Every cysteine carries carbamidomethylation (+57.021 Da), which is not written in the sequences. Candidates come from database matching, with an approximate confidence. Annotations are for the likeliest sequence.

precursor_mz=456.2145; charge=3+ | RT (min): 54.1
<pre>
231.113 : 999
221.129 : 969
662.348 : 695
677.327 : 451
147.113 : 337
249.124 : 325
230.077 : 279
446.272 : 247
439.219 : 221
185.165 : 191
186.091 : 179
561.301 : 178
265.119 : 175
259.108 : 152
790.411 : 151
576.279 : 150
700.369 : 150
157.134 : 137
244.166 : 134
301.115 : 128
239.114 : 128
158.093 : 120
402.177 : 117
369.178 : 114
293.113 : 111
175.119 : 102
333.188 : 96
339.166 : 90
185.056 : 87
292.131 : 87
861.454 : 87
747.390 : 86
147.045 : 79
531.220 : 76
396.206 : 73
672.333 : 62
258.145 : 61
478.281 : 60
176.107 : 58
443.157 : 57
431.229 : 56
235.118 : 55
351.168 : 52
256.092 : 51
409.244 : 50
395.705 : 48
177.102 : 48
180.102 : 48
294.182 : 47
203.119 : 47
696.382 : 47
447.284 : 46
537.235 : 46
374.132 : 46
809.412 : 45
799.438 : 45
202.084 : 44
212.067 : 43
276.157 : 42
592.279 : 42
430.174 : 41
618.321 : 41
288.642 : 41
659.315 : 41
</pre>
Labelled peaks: 147.113 y1, 249.124 a2, 258.145 y2-H2O, 259.108 b2-H2O, 276.157 y2, 288.642 y4(2+), 301.115 int(DNA), 339.166 y5(2+), 374.132 b3-H2O, 395.705 y6(2+), 402.177 int(THY), 430.174 int(HYE), 431.229 y7(2+), 439.219 y3, 531.220 int(THYE), 537.235 b9-H2O(2+), 576.279 y4, 659.315 y5-H2O, 677.327 y5, 790.411 y6, 861.454 y7
Proposed peptide: EFDNAITHYEK
Estimated confidence: 99%
Next best: none
Chemical formula: C61H87N15O21 | Theoretical neutral mass: 1365.6201 Da | Share of listed intensity explained: 30% | Backbone bonds with an ion: 7 of 10 | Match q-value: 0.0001 | Organism: Bombyx mori | Observed mass: 1365.622 Da | Residues the ladder does not order: E1-N4
Probably co-isolated: TFTDLTGR/2 at m/z 455.74, with 175.119 y1, 333.188 y3, 446.272 y4, 561.301 y5, 662.348 y6, 809.412 y7

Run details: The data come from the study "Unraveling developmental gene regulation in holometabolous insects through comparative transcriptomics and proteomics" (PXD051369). The analysed material came from Bombyx mori. Conditions of this sample: material: whole animal; time: egg, freshly laid (white); stage: egg. Proteolysis was carried out with trypsin. Peptides were fragmented with HCD and the spectra were recorded on Orbitrap Exploris 480.